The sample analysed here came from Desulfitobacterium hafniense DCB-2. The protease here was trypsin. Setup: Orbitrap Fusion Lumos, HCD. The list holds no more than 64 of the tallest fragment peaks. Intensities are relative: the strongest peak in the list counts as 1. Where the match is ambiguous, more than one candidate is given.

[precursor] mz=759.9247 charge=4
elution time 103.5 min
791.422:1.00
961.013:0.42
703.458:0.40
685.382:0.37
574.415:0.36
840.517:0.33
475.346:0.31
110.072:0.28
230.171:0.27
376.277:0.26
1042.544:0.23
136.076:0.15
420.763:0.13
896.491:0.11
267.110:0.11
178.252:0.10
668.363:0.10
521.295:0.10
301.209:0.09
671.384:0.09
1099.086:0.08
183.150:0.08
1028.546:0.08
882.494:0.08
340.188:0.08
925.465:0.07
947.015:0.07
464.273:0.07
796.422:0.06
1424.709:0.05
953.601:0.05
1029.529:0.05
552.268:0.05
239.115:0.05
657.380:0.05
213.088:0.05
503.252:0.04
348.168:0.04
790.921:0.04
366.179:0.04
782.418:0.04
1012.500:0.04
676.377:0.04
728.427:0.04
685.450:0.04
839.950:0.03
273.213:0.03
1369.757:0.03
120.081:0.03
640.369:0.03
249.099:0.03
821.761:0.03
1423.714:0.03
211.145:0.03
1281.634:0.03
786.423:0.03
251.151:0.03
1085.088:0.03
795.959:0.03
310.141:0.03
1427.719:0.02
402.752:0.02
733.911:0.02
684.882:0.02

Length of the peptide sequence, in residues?
It has 20 residues.

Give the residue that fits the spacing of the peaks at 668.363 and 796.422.
That is a gap of 128.059, so it matches glutamine (Q) (residue mass 128.059).

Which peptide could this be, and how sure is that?
(+229.16)-AYGFQESK(+229.16)PDPIEYIHEVVK(+229.16), 0.99

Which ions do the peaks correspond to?
376.277: y1
475.346: y2
574.415: y3
703.458: y4
840.517: y5
420.763: y5++
953.601: y6
728.427: y10++
301.209: b1
464.273: b2
521.295: b3
668.363: b4
796.422: b5
925.465: b6
1012.500: b7
1369.757: b8
685.382: b8++
733.911: b9++
791.422: b10++
839.950: b11++
896.491: b12++
961.013: b13++
1042.544: b14++
1099.086: b15++
821.761: b17+++
685.450: y4-H2O
671.384: y9-NH3++
676.377: b8-H2O++
782.418: b10-H2O++
273.213: a1
640.369: a4
183.150: internal-PI-CO
211.145: internal-PI
213.088: internal-PD
239.115: internal-HE-CO
249.099: internal-HE-H2O
251.151: internal-IH
267.110: internal-HE
310.141: internal-PDP
340.188: internal-PIE
348.168: internal-HEV-H2O
366.179: internal-HEV
503.252: internal-PIEY
552.268: internal-PDPIE
657.380: internal-SK(+229.16)PD
110.072: imm(H)
120.081: imm(F)
136.076: imm(Y)
230.171: tag ion

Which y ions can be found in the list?
y1, y2, y3, y4, y5, y6 and y10.

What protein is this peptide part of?
Pyrimidine-nucleoside phosphorylase (Dhaf_3447, B8FPN3), residues 411 to 430.